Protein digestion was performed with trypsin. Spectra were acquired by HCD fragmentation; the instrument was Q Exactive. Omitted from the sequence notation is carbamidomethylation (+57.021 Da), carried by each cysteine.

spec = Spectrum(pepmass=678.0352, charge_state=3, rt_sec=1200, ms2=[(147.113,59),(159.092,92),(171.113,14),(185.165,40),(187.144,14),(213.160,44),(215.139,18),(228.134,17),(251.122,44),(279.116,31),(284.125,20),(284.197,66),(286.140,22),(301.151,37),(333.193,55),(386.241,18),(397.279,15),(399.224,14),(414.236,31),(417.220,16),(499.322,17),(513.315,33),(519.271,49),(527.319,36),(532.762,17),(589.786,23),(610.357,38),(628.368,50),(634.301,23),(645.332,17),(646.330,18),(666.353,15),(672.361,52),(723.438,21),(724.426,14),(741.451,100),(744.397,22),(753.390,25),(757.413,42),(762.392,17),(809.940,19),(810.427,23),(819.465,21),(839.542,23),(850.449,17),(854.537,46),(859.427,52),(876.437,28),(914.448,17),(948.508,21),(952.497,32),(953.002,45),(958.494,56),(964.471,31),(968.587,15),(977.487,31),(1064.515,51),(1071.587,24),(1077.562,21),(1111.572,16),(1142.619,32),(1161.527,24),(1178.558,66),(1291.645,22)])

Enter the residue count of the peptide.
The peptide has 17 residues.

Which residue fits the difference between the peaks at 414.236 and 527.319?
The gap comes to 113.083. The residue that fits is leucine or isoleucine (L/I), residue mass 113.084.

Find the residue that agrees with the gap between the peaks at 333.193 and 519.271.
Observed difference: 186.078. Matching residue: tryptophan (W). Residue mass: 186.079.

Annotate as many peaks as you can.
147.113: y1 +K, 333.193: y2 +W, 519.271: y3 +W, 634.301: y4 +D, 762.392: y5 +K, 876.437: y6 +N, 977.487: y7 +T, 1064.515: y8 +S, 532.762: y8^2+, 1178.558: y9 +N, 589.786: y9^2+, 1291.645: y10 +L, 646.330: y10^2+, 753.390: y12^2+ +TL, 809.940: y13^2+ +L, 952.497: y16^2+ +GDI, 301.151: b3 +KGD, 414.236: b4 +I, 527.319: b5 +L, 628.368: b6 +T, 741.451: b7 +L, 854.537: b8 +L, 968.587: b9 +N, 757.413: b14^2+, 850.449: b15^2+ +W, 1161.527: y9-NH3, 284.125: b3-NH3, 610.357: b6-H2O, 723.438: b7-H2O, 724.426: b7-NH3, 386.241: a4, 499.322: a5, 672.361: prec-NH3^3+, 187.144: internal LT-CO, 215.139: internal LT, 228.134: internal LN, 286.140: internal GDI, 399.224: internal GDIL, 159.092: immonium W, 953.002: y16^2+ 13C

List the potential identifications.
{"KGDILTLLNSTNKDWWK": "almost certain"}

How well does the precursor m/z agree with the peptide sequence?
Compared with the calculated m/z (678.0336), the error amounts to +2.4 ppm.